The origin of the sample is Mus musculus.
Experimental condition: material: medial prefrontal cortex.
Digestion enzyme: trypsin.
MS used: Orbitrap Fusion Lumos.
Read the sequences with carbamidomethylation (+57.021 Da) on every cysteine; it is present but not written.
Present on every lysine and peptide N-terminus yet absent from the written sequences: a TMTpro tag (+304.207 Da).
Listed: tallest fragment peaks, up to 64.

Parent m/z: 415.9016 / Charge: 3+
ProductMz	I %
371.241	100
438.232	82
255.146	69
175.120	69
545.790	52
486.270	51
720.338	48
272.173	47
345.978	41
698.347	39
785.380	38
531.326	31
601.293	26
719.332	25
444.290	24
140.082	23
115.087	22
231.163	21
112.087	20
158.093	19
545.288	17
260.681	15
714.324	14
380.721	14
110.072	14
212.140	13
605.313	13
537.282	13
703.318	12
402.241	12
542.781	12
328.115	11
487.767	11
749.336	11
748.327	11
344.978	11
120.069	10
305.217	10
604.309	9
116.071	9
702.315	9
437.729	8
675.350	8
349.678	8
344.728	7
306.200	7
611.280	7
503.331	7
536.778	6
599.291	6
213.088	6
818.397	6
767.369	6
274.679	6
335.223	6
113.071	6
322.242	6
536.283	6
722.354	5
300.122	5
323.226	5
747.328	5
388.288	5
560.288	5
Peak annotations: 112.087 is imm. R-NH3 | 158.093 is y1-NH3 | 175.120 is y1 | 213.088 is internal PD | 231.163 is b1++ | 255.146 is y2-NH3 | 272.173 is y2 | 274.679 is b2++ | 300.122 is internal SPD | 305.217 is whole tag | 328.115 is internal PDD | 349.678 is y6++ | 371.241 is y3 | 380.721 is b4++ | 438.232 is b5++ | 486.270 is y4 | 487.767 is b6++ | 531.326 is b2-NH3 | 601.293 is y5 | 698.347 is y6 | 767.369 is y7-H2O | 785.380 is y7
Candidate: RSPDDVPR [0.99]
Mods: only the fixed ones
Formula: C46[13C]7H89N15[15N]2O17
Error: +2.6 ppm
Backbone bonds with an ion: 7 of 7
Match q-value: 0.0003
Measured neutral mass: 1244.683 Da
Residues whose order the peaks leave open: none